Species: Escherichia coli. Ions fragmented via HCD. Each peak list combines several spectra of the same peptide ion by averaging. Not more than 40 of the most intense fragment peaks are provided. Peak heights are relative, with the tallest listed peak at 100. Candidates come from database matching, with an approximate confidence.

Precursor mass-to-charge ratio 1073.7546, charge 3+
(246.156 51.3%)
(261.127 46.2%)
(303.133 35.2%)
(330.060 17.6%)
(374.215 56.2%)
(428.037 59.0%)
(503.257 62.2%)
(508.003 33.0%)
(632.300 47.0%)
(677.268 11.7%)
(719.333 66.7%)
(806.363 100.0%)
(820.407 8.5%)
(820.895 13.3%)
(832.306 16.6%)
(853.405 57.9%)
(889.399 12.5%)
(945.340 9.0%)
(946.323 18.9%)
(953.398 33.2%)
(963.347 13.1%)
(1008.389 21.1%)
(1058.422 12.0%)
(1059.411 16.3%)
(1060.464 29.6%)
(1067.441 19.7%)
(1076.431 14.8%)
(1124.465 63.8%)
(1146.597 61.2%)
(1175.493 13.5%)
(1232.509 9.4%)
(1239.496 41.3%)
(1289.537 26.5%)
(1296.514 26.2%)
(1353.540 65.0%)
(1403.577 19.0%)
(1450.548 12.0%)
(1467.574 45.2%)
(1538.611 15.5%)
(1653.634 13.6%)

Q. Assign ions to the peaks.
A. y2 +AR = 246.156 | y3 +Q = 374.215 | y4 +E = 503.257 | y5 +E = 632.300 | y6 +S = 719.333 | y7 +S = 806.363 | y8 +M[Oxidation] = 953.398 | y9 +N = 1067.441 | y10 +G = 1124.465 | y11 +N[Deamidated] = 1239.496 | y12 +G = 1296.514 | y13 +G = 1353.540 | y13++ = 677.268 | y14 +N = 1467.574 | y15 +A = 1538.611 | y16 +D = 1653.634 | y20++ = 1008.389 | b9 = 832.306 | b10 +M = 963.347 | b11 +L = 1076.431 | y8-CH4SO = 889.399 | y10-CH4SO = 1060.464 | y11-CH4SO = 1175.493 | y12-CH4SO = 1232.509 | y13-CH4SO = 1289.537 | y14-CH4SO = 1403.577 | y14-NH3 = 1450.548 | b10-H2O = 945.340 | b10-NH3 = 946.323 | b11-H2O = 1058.422 | b11-NH3 = 1059.411

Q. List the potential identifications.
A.
* NASNDGSEGMLGAGTGM[Oxidation]DANGGN[Deamidated]GNM[Oxidation]SSEEQAR [confident, 99%]

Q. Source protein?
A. Peptidoglycan-associated lipoprotein (pal, P0A912), residues 27 to 59.

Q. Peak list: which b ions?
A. b9, b10 and b11.

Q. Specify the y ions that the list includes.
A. y2, y3, y4, y5, y6, y7, y8, y9, y10, y11, y12, y13, y14, y15, y16 and y20.

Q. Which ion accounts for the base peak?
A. The ion at m/z 806.363 is y7, corresponding to the last 7 residues (SSEEQAR), charge 1+.